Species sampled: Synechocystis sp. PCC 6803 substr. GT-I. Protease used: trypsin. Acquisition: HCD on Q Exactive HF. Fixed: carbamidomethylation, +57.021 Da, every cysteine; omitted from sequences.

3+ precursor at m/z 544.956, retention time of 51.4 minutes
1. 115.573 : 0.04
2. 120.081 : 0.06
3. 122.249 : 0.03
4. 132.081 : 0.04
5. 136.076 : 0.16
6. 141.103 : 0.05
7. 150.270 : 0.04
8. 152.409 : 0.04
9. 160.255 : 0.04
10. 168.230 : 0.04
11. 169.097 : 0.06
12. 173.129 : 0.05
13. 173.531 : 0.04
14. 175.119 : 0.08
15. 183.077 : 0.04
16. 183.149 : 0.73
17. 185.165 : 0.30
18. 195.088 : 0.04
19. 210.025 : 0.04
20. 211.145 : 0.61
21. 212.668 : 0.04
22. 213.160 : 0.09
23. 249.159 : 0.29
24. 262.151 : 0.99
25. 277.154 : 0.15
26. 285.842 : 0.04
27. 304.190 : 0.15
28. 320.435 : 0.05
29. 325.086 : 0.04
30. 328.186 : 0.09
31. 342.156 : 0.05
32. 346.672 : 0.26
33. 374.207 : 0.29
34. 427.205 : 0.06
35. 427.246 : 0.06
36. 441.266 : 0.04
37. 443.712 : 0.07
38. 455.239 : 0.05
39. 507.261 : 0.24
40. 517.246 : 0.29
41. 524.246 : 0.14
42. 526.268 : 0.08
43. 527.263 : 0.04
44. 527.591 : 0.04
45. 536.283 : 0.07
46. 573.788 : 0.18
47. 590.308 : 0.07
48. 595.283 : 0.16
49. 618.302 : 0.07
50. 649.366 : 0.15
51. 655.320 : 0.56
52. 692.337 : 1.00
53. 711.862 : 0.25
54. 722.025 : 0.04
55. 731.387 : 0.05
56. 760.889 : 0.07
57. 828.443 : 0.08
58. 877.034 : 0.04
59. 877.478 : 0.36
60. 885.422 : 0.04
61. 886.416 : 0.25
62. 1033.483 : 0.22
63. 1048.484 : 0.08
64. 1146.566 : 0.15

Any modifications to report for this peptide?
Nope.

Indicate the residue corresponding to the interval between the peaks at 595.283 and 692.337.
It works out to 97.054, which fits proline (P) (residue mass 97.053).

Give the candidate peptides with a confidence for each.
IPLYLFGHPAFDSR (99%)

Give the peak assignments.
175.119 [y1 +R], 262.151 [y2 +S], 524.246 [y4 +FD], 595.283 [y5 +A], 692.337 [y6 +P], 346.672 [y6(2+)], 886.416 [y8 +GH], 443.712 [y8(2+)], 1033.483 [y9 +F], 517.246 [y9(2+)], 1146.566 [y10 +L], 573.788 [y10(2+)], 655.320 [y11(2+) +Y], 711.862 [y12(2+) +L], 507.261 [y13(3+) +P], 211.145 [b2 +IP], 183.149 [a2], 141.103 [internal PA-CO], 169.097 [internal PA], 195.088 [internal GH], 249.159 [internal LY-CO], 277.154 [internal LY], 342.156 [internal FGH], 374.207 [internal PLY], 455.239 [internal LFGH], 120.081 [imm(F)], 136.076 [imm(Y)]